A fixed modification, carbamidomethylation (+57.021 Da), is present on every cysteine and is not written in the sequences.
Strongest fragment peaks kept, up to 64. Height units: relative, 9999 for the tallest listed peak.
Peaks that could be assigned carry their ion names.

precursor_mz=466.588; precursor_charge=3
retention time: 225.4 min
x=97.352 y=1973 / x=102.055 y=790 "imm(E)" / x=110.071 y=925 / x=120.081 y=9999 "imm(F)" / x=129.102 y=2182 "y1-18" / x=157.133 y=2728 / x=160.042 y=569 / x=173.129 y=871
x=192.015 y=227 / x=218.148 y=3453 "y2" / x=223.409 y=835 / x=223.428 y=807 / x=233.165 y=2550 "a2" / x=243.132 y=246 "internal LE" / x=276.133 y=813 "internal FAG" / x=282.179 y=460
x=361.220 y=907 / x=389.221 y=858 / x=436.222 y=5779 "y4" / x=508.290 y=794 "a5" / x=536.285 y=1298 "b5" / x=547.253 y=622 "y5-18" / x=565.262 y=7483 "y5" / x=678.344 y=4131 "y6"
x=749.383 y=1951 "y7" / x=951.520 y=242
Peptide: LFFAGLALESMAK
Posterior probability: 99%
Modifications: none; Formula: C66H104N14O17S; Theoretical neutral mass: 1396.7425 Da; Explained intensity: 79%; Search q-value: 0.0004

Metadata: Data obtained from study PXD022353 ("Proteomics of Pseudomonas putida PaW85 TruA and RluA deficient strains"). Organism of origin: Pseudomonas putida KT2440. Experimental condition: strain: PaW85 (KT2440 isogenic); material: whole cells; genotype: wild type; medium: M9 glucose + casamino acids; time: mid-log phase. Digestion was done with trypsin. Which instrument? LTQ Orbitrap XL.